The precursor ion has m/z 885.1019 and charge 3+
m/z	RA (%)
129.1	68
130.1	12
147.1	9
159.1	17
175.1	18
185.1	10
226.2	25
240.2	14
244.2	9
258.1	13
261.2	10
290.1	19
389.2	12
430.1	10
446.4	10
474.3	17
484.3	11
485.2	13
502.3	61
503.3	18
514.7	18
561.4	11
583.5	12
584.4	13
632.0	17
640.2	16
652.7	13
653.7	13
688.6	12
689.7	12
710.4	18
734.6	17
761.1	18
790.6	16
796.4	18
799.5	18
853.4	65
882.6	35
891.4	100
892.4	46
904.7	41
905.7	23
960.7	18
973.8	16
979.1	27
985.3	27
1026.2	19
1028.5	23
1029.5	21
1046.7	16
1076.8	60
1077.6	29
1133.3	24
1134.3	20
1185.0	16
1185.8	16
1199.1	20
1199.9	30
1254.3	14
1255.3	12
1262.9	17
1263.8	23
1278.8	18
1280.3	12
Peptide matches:
  KEMITMLHYDLLHHPYEPSGNK | very strong, 99%
Modified residues: none
Molecular formula: C119H181N31O34S2
Theoretical neutral mass: 2652.2829 Da
Bonds covered: 11 of 21
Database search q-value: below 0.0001
Source protein: Cell division cycle 5-like protein (CDC5L, Q99459)
Protein positions: 577-598
Observed mass: 2652.284 Da
Residues the ladder does not order: K1-E2, I4-T5, L7-D10, P15-G20
Annotated peaks: 147.1 -> y1, 261.2 -> y2, 891.4 -> y8, 446.4 -> y8(2+), 1028.5 -> y9, 514.7 -> y9(2+), 583.5 -> y10(2+), 1278.8 -> y11, 640.2 -> y11(2+), 960.7 -> y16(2+), 1026.2 -> y17(2+), 1133.3 -> y19(2+), 799.5 -> y20(3+), 258.1 -> b2, 389.2 -> b3, 734.6 -> b6, 632.0 -> b10(2+), 688.6 -> b11(2+), 129.1 -> y1-H2O, 244.2 -> y2-NH3, 240.2 -> b2-H2O, 474.3 -> a4, 484.3 -> b4-H2O or y5-H2O, 485.2 -> b4-NH3 or y5-NH3, 502.3 -> y5 or b4, 1076.8 -> y18(2+) or b17(2+), 1254.3 -> b21(2+) or y21-H2O(2+), 892.4 -> y8 iso1

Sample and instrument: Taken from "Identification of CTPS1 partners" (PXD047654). The sample was prepared from Homo sapiens. Protein cleavage by trypsin. Tandem mass spectra were obtained on Orbitrap Fusion by means of HCD fragmentation. Fragment m/z values are accurate only to about 0.5.